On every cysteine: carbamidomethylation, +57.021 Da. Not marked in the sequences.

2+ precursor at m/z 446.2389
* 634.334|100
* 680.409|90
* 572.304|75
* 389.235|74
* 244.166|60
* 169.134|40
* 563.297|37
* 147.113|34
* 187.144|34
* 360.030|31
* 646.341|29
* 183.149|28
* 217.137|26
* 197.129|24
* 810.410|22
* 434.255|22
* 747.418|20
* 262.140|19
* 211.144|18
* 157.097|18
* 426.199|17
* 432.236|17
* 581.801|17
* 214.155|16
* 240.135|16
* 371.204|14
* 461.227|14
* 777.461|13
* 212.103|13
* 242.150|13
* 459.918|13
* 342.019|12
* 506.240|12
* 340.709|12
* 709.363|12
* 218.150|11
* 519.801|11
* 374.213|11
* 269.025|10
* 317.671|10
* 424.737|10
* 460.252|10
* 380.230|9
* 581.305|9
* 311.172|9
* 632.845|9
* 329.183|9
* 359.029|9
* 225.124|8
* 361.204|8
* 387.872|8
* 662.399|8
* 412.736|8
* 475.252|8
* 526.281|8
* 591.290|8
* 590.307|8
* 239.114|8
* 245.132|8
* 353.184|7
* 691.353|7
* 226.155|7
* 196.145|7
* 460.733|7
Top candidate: [Carbamyl]-TIAEMRK
Confidence in the match: very likely
Next best: none close
Intensity explained: 21%
Backbone bonds with an ion: 5 of 6
Precursor neutral mass: 890.463 Da
Stretches of unproven order: M5-R6
Ion assignments:
* 634.334|100 [y5]
* 680.409|90 [?]
* 572.304|75 [?]
* 389.235|74 [?]
* 244.166|60 [?]
* 169.134|40 [?]
* 563.297|37 [y4]
* 147.113|34 [y1]
* 187.144|34 [?]
* 360.030|31 [?]
* 646.341|29 [?]
* 183.149|28 [?]
* 217.137|26 [?]
* 197.129|24 [?]
* 810.410|22 [?]
* 434.255|22 [y3]
* 747.418|20 [y6]
* 262.140|19 [?]
* 211.144|18 [?]
* 157.097|18 [?]
* 426.199|17 [?]
* 432.236|17 [?]
* 581.801|17 [?]
* 214.155|16 [?]
* 240.135|16 [b2-H2O]
* 371.204|14 [?]
* 461.227|14 [?]
* 777.461|13 [?]
* 212.103|13 [?]
* 242.150|13 [?]
* 459.918|13 [?]
* 342.019|12 [?]
* 506.240|12 [?]
* 340.709|12 [?]
* 709.363|12 [?]
* 218.150|11 [?]
* 519.801|11 [?]
* 374.213|11 [y6²⁺]
* 269.025|10 [?]
* 317.671|10 [y5²⁺]
* 424.737|10 [?]
* 460.252|10 [?]
* 380.230|9 [?]
* 581.305|9 [?]
* 311.172|9 [b3-H2O]
* 632.845|9 [?]
* 329.183|9 [b3]
* 359.029|9 [?]
* 225.124|8 [?]
* 361.204|8 [?]
* 387.872|8 [?]
* 662.399|8 [?]
* 412.736|8 [?]
* 475.252|8 [?]
* 526.281|8 [?]
* 591.290|8 [?]
* 590.307|8 [?]
* 239.114|8 [?]
* 245.132|8 [?]
* 353.184|7 [?]
* 691.353|7 [?]
* 226.155|7 [?]
* 196.145|7 [?]
* 460.733|7 [?]

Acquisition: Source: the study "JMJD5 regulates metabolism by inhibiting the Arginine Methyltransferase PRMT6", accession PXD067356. Organisms in this study: Homo sapiens and Mus musculus. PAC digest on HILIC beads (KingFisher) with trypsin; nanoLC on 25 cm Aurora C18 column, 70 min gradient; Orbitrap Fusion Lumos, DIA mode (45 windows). Conditions of this sample: genotype: JMJD5 wild type. Enzymatic digestion was performed using trypsin. Fragmentation: HCD; instrument: Orbitrap Fusion Lumos.